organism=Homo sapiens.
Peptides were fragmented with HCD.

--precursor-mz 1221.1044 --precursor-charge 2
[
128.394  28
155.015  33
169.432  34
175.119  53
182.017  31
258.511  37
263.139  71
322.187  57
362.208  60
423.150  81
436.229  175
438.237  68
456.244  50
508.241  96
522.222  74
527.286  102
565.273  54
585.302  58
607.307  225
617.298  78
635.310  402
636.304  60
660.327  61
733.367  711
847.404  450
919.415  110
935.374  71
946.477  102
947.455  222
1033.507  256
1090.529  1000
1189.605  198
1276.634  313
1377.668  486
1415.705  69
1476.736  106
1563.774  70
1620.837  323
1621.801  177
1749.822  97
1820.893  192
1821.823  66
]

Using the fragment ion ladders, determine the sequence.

Neutral precursor mass: 2440.194 Da, from m/z 1221.1044 at charge 2+.

y series from the C-terminal end, starting value H2O + H+ (19.018):
y1 175.119: +156.101 = R
y2 322.187: +147.068 = F
y3 436.229: +114.042 = N
y4 565.273: +129.044 = E
y5 636.304: +71.031 = A
y6 733.367: +97.063 = P
y7 847.404: +114.037 = N
y8 946.477: +99.073 = V
y9 1033.507: +87.030 = S
y10 1090.529: +57.022 = G
y11 1189.605: +99.076 = V
y12 1276.634: +87.029 = S
y13 1377.668: +101.034 = T
y14 1476.736: +99.068 = V
y15 1563.774: +87.038 = S
y17 1749.822: +186.048 = a gap that could be A + D, or E + G
Spacing between the final y ion and MH+: 691.38 = a gap of unknown composition

These steps get as far as {691.38}{186.048}SVTSVGSVNPAENFR, leaving the gaps open.

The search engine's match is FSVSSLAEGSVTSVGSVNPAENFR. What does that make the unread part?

Gap 691.38 -> FSVSSLA (691.354)
Gap 186.048 -> EG (186.064)
The peptide's calculated mass is 2440.187 Da.

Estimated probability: 99%
Peak assignments: y1 at 175.119; y2 at 322.187; y3 at 436.229; b5 at 508.241; y4 at 565.273; y5 at 636.304; y6 at 733.367; y7 at 847.404; y8 at 946.477; b10-H2O at 947.455; y9 at 1033.507; y10 at 1090.529; y11 at 1189.605; y12 at 1276.634; y13 at 1377.668; y14 at 1476.736; y15 at 1563.774; y17 at 1749.822; y18 at 1820.893